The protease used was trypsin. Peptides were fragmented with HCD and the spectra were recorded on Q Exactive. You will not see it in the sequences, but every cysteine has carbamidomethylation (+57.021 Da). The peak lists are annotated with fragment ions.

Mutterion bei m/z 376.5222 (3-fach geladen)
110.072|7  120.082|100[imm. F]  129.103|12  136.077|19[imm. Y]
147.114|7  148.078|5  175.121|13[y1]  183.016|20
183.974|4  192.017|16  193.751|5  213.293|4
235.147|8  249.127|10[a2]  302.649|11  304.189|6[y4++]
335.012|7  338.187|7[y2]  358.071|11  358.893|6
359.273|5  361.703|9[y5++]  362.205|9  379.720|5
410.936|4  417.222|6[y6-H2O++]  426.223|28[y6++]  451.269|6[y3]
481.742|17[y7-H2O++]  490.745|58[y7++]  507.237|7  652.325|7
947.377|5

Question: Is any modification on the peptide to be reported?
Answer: Modifications to report: none.

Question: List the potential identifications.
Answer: FEEDRIYR (99%)

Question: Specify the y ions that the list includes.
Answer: y1, y2, y3, y4, y5, y6 and y7.

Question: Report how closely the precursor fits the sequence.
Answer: The computed m/z is 376.5209; the error is therefore +3.6 ppm.